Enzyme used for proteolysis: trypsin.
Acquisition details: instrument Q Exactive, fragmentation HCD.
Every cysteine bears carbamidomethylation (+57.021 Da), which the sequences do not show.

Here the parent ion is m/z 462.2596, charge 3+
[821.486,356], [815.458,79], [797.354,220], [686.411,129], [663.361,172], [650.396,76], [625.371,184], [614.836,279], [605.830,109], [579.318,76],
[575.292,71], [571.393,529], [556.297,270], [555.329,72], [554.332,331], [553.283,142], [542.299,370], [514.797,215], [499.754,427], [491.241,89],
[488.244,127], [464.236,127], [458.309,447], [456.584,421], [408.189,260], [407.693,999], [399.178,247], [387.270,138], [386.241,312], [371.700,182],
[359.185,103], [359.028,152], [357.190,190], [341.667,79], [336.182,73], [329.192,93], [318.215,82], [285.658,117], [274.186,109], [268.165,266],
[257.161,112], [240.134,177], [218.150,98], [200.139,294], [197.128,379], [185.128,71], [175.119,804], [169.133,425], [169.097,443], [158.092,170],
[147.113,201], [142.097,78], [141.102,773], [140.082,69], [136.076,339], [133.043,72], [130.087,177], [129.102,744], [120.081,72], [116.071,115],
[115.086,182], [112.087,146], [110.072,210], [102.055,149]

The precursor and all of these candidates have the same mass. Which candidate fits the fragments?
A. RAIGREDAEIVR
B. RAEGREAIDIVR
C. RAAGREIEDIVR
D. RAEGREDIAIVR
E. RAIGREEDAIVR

D (RAEGREDIAIVR). The b and y ion matches total 8 for A, 13 for B, 8 for C, 16 for D and 10 for E.

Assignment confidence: near certain
Annotated peaks: immonium E = 102.055; immonium R-NH3 = 112.087; y1-NH3 = 158.092; y1 = 175.119; int(IA) = 185.128; y2-NH3 = 257.161; y2 = 274.186; b5(2+) = 285.658; a3 = 329.192; b6-NH3(2+) = 341.667; b3 = 357.190; y3 = 387.270; b7-NH3(2+) = 399.178; b7(2+) = 407.693; prec-NH3(3+) = 456.584; y4 = 458.309; b8(2+) = 464.236; b9-NH3(2+) = 491.241; b9(2+) = 499.754; y9(2+) = 514.797; b5-NH3 = 553.283; b10(2+) = 556.297; y5 = 571.393; y10(2+) = 579.318; b11(2+) = 605.830; y11(2+) = 614.836; b7-NH3 = 797.354; y7 = 815.458